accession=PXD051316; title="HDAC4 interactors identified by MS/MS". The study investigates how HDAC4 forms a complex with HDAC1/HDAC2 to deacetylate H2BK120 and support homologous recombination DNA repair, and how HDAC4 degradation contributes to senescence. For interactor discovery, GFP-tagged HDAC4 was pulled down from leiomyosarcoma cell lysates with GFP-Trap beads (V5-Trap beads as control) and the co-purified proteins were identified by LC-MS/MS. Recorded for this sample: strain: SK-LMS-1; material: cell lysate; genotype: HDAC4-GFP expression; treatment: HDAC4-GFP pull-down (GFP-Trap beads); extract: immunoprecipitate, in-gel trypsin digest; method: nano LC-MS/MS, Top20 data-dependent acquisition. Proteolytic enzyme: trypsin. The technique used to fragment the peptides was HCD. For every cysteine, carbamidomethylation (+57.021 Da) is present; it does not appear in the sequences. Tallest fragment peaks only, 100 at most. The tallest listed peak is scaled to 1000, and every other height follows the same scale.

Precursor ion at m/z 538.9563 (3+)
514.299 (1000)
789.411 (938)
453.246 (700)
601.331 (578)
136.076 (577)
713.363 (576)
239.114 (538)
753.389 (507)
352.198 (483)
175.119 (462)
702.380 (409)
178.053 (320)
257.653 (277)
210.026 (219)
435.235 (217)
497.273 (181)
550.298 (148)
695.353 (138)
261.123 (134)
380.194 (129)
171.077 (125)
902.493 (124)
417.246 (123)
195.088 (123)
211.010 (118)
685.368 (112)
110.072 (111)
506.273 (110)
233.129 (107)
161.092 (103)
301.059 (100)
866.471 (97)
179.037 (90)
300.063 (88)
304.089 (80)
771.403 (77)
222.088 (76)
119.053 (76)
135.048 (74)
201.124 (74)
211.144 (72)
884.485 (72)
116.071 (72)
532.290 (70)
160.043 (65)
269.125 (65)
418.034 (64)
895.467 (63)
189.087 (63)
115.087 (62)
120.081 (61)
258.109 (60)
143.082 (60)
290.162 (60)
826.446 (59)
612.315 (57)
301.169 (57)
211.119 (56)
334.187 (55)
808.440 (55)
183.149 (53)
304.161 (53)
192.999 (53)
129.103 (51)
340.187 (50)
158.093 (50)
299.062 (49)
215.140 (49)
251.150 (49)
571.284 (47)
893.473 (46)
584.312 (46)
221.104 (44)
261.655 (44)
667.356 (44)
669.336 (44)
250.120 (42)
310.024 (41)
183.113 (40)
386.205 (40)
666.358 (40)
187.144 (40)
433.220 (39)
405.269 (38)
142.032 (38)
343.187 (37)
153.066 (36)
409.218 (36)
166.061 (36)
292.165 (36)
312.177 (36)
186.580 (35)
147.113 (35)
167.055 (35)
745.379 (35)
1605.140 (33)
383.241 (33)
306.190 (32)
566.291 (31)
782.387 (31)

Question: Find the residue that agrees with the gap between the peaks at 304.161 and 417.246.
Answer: They sit 113.085 apart, and that matches leucine or isoleucine (L/I) (residue mass 113.084).

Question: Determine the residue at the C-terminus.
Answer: Arginine, i.e. R.

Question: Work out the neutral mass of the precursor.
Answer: With 1.00728 as the proton mass, (m/z − 1.00728) × 3 = 1613.847 Da.

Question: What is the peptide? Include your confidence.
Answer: THLTPYLSTSPLER
Posterior probability: 99%

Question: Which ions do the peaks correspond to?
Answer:
imm H 110.072
imm Y 136.076
y1-NH3 158.093
int ST-CO 161.092
int ST-H2O 171.077
y1 175.119
int LS-H2O 183.113
int PL-CO 183.149
int LT-CO 187.144
int ST 189.087
int LS 201.124
a2 211.119
int PL 211.144
int LT 215.140
b2-H2O 221.104
int PY-CO 233.129
b2 239.114
int HL 251.150
y4++ 257.653
int PY 261.123
y5-H2O++ 292.165
y5++ 301.169
y2 304.161
b3-H2O 334.187
int PLE 340.187
b3 352.198
y7-H2O++ 386.205
y3 417.246
b4-H2O 435.235
b4 453.246
y4-NH3 497.273
y4 514.299
b5-H2O 532.290
b5 550.298
y5 601.331
a6 685.368
b6-H2O 695.353
y6 702.380
b6 713.363
y7-H2O 771.403
y7 789.411
b7-H2O 808.440
b7 826.446
y8-H2O 884.485
b8-H2O 895.467
y8 902.493

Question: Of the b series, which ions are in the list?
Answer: b2, b3, b4, b5, b6 and b7.

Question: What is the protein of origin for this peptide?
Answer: Histone deacetylase 4 (HDAC4, P56524), residues 391 to 404.